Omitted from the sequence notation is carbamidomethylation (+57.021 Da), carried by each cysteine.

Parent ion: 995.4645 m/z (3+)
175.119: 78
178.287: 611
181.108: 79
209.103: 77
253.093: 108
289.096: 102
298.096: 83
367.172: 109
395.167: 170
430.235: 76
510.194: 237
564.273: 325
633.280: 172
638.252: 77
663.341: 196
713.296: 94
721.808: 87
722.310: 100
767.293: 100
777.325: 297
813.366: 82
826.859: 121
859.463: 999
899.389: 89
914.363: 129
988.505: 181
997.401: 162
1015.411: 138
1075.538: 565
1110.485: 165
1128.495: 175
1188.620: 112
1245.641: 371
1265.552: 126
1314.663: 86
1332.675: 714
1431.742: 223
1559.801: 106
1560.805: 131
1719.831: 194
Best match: GEAHDQEFTIHCQVSGLSEPVVGTGSSR
Confidence: very strong, 99%
Calculated mass: 2983.3730 Da
Backbone bonds with an ion: 19 of 27
Neutral mass: 2983.372 Da
Order not fixed by the main ion series: G1-H4, P20-V21, G23-S27
Labelled peaks: 859.463 = y9 | 1332.675 = y14 | 1075.538 = y11 | 1245.641 = y13 | 564.273 = y6 | 777.325 = b13^2 | 510.194 = b5 | 1431.742 = y15 | 663.341 = y7 | 1719.831 = y17 | 988.505 = y10 | 1128.495 = b10 | 633.280 = b11^2 | 395.167 = b4 | 1110.485 = b10-H2O | 997.401 = b9-H2O | 1015.411 = b9 | 1560.805 = y16 M+1 | 914.363 = b8 | 1265.552 = b11 | 826.859 = b14^2 | 1188.620 = y12 | 367.172 = a4 | 253.093 = int(HD) | 1559.801 = y16 | 289.096 = int(CQ) | 767.293 = b7 | 713.296 = b12^2 | 1314.663 = y14-H2O | 298.096 = int(HC) | 181.108 = int(AH-CO) | 175.119 = y1 | 638.252 = b6 | 209.103 = int(AH) | 430.235 = y9^2

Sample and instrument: Sample origin: Escherichia coli. Sample details: run type: fraction series; strain: K12; material: affinity pull-down eluate from cell lysate; genotype: SPA-tagged yacL; treatment: anti-FLAG pull-down, bait YacL; extract: sulfo-SDA crosslinked tryptic peptides, peptide size exclusion fraction; fraction: SEC fraction 07. Protease for the digest: trypsin. Which instrument? Orbitrap Fusion Lumos.